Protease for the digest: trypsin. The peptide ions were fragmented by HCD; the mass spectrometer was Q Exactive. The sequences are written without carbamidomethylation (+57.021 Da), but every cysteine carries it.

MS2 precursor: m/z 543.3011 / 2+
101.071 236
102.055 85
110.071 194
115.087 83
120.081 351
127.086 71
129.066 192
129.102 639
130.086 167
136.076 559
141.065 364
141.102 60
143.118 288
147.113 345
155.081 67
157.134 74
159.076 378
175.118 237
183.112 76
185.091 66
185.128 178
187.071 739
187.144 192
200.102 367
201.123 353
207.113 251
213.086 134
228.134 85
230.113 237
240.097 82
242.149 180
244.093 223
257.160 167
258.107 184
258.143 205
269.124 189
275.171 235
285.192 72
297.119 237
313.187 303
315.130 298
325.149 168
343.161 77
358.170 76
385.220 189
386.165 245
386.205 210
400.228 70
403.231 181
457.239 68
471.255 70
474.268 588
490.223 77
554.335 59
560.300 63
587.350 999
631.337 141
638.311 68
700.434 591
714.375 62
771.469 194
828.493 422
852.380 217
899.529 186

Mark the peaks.
ion	m/z
y1+	147.113
y2+	275.171
y3+	403.231
y4+	474.268
y5+	587.350
y6+	700.434
y7+	771.469
y8+	828.493
y9+	899.529
b2+	187.071
b3+	258.107
b4+	315.130
b5+	386.165
y1-H2O+	129.102
y1-NH3+	130.086
y2-H2O+	257.160
y2-NH3+	258.143
y3-H2O+	385.220
y3-NH3+	386.205
y4-NH3+	457.239
b3-H2O+	240.097
b4-H2O+	297.119
a2+	159.076
a3+	230.113
a5+	358.170
internal AG	129.066
internal AI-CO	157.134
internal AI	185.128
internal AQ	200.102
internal GAI	242.149
internal DAG	244.093
internal LAQ	313.187
imm Q	101.071

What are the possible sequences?
ADAGAILAQQK 0.99

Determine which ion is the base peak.
That peak, m/z 587.350, is y5+: the last 5 residues (LAQQK), charge 1+.

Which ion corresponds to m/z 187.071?
The ion b2+ gives the peak at m/z 187.071; it corresponds to the first 2 residues (AD), charge 1+.

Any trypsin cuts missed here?
There are none.